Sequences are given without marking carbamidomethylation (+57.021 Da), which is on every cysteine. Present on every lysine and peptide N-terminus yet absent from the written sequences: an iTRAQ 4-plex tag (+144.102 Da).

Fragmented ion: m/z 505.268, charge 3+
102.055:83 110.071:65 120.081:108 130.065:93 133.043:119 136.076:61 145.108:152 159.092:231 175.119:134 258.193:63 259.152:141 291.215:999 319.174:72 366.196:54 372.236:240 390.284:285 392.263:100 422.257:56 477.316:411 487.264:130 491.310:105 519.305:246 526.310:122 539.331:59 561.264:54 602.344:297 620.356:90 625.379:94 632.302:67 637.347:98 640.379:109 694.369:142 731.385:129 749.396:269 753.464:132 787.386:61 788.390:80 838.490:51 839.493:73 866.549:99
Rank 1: NLFTEAGCSVK (0.99)
PTMs: only the fixed ones
Chemical formula: C60[13C]6H108N16[15N]2O20S
Theoretical neutral mass: 1512.7850 Da
Share of listed intensity explained: 67%
Backbone bonds with an ion: 10 of 10
Protein match: Polypyrimidine tract-binding protein 3 (Ptbp3, Q8BHD7)
Species: Mus musculus
Order not shown by the fragments: none
Peaks accounted for: 102.055 (immonium E), 120.081 (immonium F), 133.043 (immonium C(cam)), 145.108 (tag ion), 259.152 (b1), 291.215 (y1), 319.174 (y4(2+)), 372.236 (b2), 390.284 (y2), 477.316 (y3), 491.310 (a3), 519.305 (b3), 602.344 (b4-H2O), 620.356 (b4), 637.347 (y4), 694.369 (y5), 731.385 (b5-H2O), 749.396 (b5)

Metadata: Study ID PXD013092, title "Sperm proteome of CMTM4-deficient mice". Organism(s): Mus musculus. Conditions of this sample: material: sperm; itraq mix: Cmtm4 knockout and wild type. Proteolytic enzyme: trypsin. Spectrometer: Q Exactive.